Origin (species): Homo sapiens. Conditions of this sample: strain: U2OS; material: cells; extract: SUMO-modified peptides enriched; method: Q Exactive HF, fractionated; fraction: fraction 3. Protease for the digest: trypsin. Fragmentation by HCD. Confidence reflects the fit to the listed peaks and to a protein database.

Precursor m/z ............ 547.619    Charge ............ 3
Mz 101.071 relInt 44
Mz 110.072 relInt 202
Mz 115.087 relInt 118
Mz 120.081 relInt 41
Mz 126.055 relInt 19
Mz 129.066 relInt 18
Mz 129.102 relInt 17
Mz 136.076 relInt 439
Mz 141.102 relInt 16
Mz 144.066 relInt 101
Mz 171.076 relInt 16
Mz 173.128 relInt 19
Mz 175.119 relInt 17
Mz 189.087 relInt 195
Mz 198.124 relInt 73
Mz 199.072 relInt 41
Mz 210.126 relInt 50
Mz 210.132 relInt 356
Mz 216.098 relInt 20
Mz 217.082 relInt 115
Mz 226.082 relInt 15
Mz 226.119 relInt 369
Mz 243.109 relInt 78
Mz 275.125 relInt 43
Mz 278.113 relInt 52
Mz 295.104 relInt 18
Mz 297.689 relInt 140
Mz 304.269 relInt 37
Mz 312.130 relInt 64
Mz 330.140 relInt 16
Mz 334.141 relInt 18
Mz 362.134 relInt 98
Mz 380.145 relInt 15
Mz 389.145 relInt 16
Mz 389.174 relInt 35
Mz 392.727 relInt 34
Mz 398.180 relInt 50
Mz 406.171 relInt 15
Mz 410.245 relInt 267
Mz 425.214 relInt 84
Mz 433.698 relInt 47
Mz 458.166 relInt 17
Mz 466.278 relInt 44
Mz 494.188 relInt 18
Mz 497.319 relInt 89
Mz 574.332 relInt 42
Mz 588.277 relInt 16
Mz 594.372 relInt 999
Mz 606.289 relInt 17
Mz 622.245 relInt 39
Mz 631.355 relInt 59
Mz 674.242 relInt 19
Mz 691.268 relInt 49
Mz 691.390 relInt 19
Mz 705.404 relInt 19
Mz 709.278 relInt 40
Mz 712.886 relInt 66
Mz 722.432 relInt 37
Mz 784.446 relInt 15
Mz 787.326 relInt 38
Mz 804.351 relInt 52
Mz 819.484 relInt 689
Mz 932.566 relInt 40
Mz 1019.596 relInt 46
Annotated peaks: {"y4": 497.319, "y5 +P": 594.372, "y5++": 297.689, "y6 +Q": 722.432, "y7 +P": 819.484, "y7++": 410.245, "y8 +I": 932.566, "y9 +S": 1019.596, "y10++ +Q": 574.332, "y11++ +N": 631.355, "y12++ +Y": 712.886, "b2 +DT": 217.082, "b3 +Y": 380.145, "b4 +N": 494.188, "b5 +Q": 622.245, "b6 +S": 709.278, "y1-H2O": 129.102, "y6-NH3": 705.404, "b2-H2O": 199.072, "b3-H2O": 362.134, "b6-H2O": 691.268, "b7-H2O": 804.351, "a2": 189.087, "int. PQ-CO": 198.124, "int. QS": 216.098, "int. PQ": 226.119, "int. NQ": 243.109, "int. YN": 278.113, "int. NQS-H2O": 312.130, "int. NQS": 330.140, "int. YNQ": 406.171, "imm(Q)": 101.071, "imm(Y)": 136.076}
Likeliest peptide: DTYNQSIPQPPPRK, confident
Protein: PWWP domain-containing protein 2A (PWWP2A, Q96N64)
Protein positions: 280-293
Protein's organism: Homo sapiens
Precursor neutral mass: 1639.835 Da
Residues the ladder does not order: D1-T2, P11-K14